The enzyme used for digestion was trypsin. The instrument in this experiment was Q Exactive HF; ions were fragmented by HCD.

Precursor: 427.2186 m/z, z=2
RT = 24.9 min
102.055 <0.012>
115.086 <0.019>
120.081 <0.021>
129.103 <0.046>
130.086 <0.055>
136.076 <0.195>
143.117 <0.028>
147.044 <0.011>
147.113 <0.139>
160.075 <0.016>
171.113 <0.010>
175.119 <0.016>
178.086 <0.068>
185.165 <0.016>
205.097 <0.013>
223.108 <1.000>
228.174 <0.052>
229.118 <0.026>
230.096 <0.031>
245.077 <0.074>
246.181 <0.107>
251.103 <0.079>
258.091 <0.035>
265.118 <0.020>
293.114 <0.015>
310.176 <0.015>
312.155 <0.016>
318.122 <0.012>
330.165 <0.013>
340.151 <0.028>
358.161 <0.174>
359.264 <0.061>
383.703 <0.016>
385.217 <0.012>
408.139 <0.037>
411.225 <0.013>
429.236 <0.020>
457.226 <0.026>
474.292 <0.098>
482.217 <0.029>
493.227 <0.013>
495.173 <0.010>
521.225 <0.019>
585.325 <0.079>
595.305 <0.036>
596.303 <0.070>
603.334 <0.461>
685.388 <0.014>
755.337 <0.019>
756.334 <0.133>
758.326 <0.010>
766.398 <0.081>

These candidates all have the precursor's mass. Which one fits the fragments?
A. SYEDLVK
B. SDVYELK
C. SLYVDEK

SYEDLVK, labeled A. Matched ions (b and y): 9 for A, 3 for B and 3 for C.

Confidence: almost certain
Assigned peaks:
Imm-E	102.055
y1-H2O	129.103
y1-NH3	130.086
Imm-Y	136.076
y1	147.113
a2	223.108
int DL	229.118
int ED	245.077
y2	246.181
b2	251.103
int YE-CO	265.118
int YE	293.114
int EDL-H2O	340.151
int EDL	358.161
y3	359.264
y6++	383.703
int YED	408.139
int EDLV	457.226
y4	474.292
b4	495.173
int YEDL	521.225
y5-H2O	585.325
y5	603.334
y6	766.398